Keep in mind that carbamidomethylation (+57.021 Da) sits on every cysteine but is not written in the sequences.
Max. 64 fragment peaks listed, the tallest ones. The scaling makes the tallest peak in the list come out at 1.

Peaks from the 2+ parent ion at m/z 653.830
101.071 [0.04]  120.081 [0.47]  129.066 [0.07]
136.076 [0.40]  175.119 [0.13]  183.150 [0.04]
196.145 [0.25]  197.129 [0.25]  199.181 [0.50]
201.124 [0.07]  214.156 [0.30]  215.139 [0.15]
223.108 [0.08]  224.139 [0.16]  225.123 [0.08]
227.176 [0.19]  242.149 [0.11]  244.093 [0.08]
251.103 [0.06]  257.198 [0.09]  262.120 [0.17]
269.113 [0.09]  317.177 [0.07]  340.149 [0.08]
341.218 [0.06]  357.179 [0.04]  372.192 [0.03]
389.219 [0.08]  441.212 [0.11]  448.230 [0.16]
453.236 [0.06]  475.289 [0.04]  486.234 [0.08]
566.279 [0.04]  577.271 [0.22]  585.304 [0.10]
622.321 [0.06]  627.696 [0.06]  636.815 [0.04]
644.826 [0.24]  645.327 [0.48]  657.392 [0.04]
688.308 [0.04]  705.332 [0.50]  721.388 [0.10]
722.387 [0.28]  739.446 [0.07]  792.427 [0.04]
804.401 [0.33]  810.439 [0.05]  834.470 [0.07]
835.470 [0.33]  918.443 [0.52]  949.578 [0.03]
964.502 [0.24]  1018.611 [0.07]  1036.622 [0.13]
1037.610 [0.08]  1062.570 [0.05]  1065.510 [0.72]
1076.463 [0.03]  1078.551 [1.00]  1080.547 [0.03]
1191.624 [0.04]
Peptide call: QLFNVQESWR
Reliability: high
Calculated mass: 1305.6466 Da
Share of listed intensity explained: 43%
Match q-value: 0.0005
Measured neutral mass: 1305.645 Da
Residues whose order the peaks leave open: Q1-L2, S8-W9
Annotated peaks: 175.119 y1, 448.230 y3, 577.271 y4, 705.332 y5, 804.401 y6, 918.443 y7, 1065.510 y8, 242.149 b2, 389.219 b3, 688.308 y5-NH3, 224.139 b2-H2O, 225.123 b2-NH3, 372.192 b3-NH3, 486.234 b4-NH3, 585.304 b5-NH3, 101.071 a1, 214.156 a2, 644.826 parent-H2O 2+, 262.120 internal FN, 357.179 internal VQE, 120.081 imm. F
Likely also present: LLNEIRPLSYS (2+, m/z 652.87): 227.176 b2, 269.113 y2, 341.218 b3, 566.279 y5, 722.387 y6, 739.446 b6, 835.470 y7, 949.578 b8, 1036.622 b9, 1078.551 y9

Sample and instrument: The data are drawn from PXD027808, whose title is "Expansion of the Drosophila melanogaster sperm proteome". Biological source: Drosophila melanogaster. Sample details: strain: w1118; material: sperm from seminal vesicles; time: 7 days old; medium: cornmeal medium. Digestion: trypsin. Acquisition instrument: Q Exactive.